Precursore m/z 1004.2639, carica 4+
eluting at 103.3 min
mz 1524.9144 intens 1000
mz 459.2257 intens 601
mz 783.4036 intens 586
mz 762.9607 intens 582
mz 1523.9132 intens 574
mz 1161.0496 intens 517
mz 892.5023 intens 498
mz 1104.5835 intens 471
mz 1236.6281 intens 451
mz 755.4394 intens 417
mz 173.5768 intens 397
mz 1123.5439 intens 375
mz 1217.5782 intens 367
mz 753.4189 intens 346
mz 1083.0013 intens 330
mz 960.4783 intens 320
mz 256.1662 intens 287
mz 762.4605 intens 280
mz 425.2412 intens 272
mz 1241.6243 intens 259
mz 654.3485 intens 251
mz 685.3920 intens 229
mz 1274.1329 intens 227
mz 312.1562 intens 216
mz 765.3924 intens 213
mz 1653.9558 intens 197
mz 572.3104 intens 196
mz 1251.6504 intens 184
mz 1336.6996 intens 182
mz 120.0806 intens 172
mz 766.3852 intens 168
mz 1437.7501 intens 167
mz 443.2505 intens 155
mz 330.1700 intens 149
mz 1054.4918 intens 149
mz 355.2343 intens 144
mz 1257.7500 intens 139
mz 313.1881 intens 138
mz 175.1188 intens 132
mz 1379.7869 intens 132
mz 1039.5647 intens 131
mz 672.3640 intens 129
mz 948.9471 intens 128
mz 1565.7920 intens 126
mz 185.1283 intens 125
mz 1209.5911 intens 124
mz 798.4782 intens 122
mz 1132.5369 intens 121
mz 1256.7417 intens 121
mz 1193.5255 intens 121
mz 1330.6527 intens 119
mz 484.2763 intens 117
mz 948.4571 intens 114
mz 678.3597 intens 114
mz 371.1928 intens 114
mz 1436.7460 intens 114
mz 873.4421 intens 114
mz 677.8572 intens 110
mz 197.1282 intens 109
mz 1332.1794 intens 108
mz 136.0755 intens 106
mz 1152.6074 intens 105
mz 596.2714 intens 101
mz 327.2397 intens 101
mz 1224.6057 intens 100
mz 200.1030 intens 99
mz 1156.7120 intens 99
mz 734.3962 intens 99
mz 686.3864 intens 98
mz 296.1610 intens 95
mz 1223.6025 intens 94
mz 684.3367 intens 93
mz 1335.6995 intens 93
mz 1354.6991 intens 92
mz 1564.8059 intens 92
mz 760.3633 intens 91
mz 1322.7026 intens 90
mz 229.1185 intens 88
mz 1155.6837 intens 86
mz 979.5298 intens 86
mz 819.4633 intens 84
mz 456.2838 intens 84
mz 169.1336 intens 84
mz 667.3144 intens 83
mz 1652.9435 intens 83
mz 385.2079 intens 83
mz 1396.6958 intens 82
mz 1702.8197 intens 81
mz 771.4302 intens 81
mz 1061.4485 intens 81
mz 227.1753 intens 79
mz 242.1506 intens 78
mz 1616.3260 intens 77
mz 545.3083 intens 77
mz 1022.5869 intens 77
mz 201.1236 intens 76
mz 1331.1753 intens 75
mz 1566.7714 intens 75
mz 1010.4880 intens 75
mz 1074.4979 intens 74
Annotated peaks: imm. F at 120.0806, y1 at 175.1188, b2 at 200.1030, b3-NH3 at 296.1610, b3 at 313.1881, LLQ internal at 355.2343, LQE internal at 371.1928, PVFD internal at 459.2257, LLQE internal at 484.2763, y4 at 545.3083, PVFDL internal at 572.3104, b6-NH3 at 596.2714, b7-NH3 at 667.3144, b7 at 684.3367, PVFDLL internal at 685.3920, y6 at 755.4394, b8-H2O at 765.3924, b8-NH3 at 766.3852, b8 at 783.4036, y7 at 892.5023, y16²⁺ at 948.4571, b10 at 979.5298, y18²⁺ at 1054.4918, y19-NH3²⁺ at 1074.4979, y19²⁺ at 1083.0013, y9 at 1104.5835, y20-H2O²⁺ at 1123.5439, y20²⁺ at 1132.5369, y21²⁺ at 1161.0496, y22²⁺ at 1217.5782, b12-H2O at 1223.6025, b12-NH3 at 1224.6057, b12 at 1241.6243, y10 at 1251.6504, y23²⁺ at 1274.1329, b13-H2O at 1336.6996, b13 at 1354.6991, y29²⁺ at 1616.3260
Proposed sequence: QALQGDAVPVFDLLILGVGPDGHTC(mmts)SLFPDHPLLQER [high, 99%]
Modifications: methylthio (MMTS) blocking on C25
Calculated mass: 4013.0179 Da
Share of listed intensity explained: 44%
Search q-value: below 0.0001
Source protein: 6-phosphogluconolactonase (Pgls, Q9CQ60)
Protein positions: 132-168
Organism: Mus musculus
Order not shown by the fragments: Q1-A2, Q4-A7, P9-V10, F11-D12, P20-D21, G22-L27, P29-D30, P32-L33, L34-E36

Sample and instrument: This sample is of Mus musculus origin. Sample details: material: lacrimal gland; strain: NOR/LtJ (NOD-derived); health: Sjögren's disease model (dry eye); time: 38 weeks of age; extract: urea lysate, S-Trap tryptic digest. The proteins underwent trypsin digestion. Acquisition: HCD on Orbitrap Fusion ETD.